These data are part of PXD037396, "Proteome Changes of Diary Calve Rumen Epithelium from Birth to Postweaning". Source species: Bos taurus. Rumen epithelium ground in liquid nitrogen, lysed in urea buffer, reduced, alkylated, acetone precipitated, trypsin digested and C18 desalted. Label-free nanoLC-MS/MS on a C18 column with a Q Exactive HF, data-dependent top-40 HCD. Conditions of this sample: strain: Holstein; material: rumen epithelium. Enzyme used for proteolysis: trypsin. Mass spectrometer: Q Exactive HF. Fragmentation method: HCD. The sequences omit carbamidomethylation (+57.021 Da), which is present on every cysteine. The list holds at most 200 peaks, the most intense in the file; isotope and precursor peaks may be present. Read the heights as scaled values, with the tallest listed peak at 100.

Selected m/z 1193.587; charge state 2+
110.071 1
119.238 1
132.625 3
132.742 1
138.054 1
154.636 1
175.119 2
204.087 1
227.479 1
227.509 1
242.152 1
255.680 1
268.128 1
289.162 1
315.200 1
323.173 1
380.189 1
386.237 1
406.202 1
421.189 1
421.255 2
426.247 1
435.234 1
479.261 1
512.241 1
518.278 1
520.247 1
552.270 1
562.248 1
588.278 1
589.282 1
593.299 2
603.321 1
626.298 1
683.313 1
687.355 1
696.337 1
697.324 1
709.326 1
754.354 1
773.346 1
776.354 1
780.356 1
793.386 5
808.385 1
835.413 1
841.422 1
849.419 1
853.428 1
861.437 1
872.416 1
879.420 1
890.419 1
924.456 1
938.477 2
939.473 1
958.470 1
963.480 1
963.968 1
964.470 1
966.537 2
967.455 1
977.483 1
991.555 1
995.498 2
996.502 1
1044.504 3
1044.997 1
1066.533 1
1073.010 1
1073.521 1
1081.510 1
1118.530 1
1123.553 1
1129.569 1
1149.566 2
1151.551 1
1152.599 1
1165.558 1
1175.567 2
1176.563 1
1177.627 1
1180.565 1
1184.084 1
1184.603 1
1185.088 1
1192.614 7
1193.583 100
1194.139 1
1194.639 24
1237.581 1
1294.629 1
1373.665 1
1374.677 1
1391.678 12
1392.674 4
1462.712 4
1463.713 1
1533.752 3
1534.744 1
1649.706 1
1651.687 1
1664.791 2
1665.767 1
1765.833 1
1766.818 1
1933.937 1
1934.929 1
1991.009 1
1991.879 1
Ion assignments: y(1)+ 175.12, y(3)+ 289.16, y(8)+ 588.28, y(9)+ 687.36, y(11)+ 841.42, y(12)+ 938.48, y(14)+ 1066.53, y(15)+ 1123.55, y(16)+ 1180.57, y(17)+ 1237.58, y(18)+ 1294.63, y(19)++ 696.34, y(20)+ 1462.71, y(21)+ 1533.75, y(22)+ 1664.79, y(23)+ 1765.83, y(25)+ 1933.94, y(25)++ 967.46, y(27)++ 1044.50, y(28)++ 1073.01, y(29)++ 1129.57, b(3)+ 242.15, b(10)+ 853.43, b(11)+ 924.46, b(12)+ 995.50, b(14)+ 1149.57, b(18)+ 1391.68, y(19)-NH3+ 1374.68, y(25)-H2O++ 958.47, b(6)-H2O+ 435.23, b(8)-H2O+ 603.32, b(10)-H2O+ 835.41, b(12)-H2O+ 977.48, b(18)-H2O+ 1373.67, p-H2O++ 1184.60, p-NH3++ 1185.09, p++ 1193.58, internal PGPA 323.17, y(8)+ 13C 589.28, y(12)+ 13C 939.47, b(12)+ 13C 996.50, y(27)++ 13C 1045.00, y(28)++ 13C 1073.52, b(18)+ 13C 1392.67, y(20)+ 13C 1463.71, y(21)+ 13C 1534.74, y(25)+ 13C 1934.93
Best match: GALGPGPATMAAPGGGGAGPPGVGGGGAGGR - 99%
PTMs: none
Calculated mass: 2385.1608 Da
Bonds covered: 21 of 30
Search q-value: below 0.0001
From protein: Oxysterol-binding protein (OSBP, E1BPW1)
Protein positions: 8-38
Taxon: Bos taurus
Precursor neutral mass: 2385.159 Da
Order not shown by the fragments: G1-A2, P5-G6, P7-A8, P21-G22, G24-A28